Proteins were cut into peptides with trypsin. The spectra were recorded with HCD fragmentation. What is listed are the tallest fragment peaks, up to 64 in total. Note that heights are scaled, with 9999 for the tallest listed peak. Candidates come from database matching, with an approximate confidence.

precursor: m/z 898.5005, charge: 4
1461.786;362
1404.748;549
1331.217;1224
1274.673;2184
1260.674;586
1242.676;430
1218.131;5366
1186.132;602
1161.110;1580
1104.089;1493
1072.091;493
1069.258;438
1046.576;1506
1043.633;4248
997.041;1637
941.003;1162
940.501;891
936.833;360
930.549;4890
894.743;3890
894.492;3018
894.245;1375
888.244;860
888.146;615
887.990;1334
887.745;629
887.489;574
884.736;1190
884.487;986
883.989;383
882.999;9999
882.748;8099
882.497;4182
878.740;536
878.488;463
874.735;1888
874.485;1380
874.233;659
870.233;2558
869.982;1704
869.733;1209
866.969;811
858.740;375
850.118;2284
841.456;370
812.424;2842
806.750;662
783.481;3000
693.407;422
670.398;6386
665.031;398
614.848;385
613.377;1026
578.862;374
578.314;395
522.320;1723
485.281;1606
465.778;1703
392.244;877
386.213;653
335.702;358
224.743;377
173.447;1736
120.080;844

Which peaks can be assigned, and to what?
120.080 → immonium F
335.702 → y6^2
386.213 → y3
392.244 → y7^2
465.778 → y8^2
485.281 → y4
522.320 → y9^2
578.314 → b14^3
578.862 → y10^2
613.377 → y5
614.848 → b10^2
665.031 → b16^3
670.398 → y6
783.481 → y7
812.424 → b20^3
850.118 → b21^3
866.969 → b14^2
878.488 → y22^3
882.497 → precursor-CH4SO^4
882.748 → precursor-CH4SO^4 13C
882.999 → precursor-CH4SO^4 13C2
894.245 → precursor-NH3^4
894.492 → precursor-NH3^4 13C
894.743 → precursor-NH3^4 13C2
930.549 → y8
936.833 → b23^3
940.501 → b15^2
941.003 → b15^2 13C
997.041 → b16^2
1043.633 → y9
1046.576 → b17^2
1069.258 → b27^3
1104.089 → b18^2
1161.110 → b19^2
1218.131 → b20^2
1274.673 → b21^2
1331.217 → b22^2
1404.748 → b23^2

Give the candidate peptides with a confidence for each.
LNSQRLVFNRPFLM(ox)FIVDNNILFLGKVNRP
Confidence: 98%
Close rivals: nothing close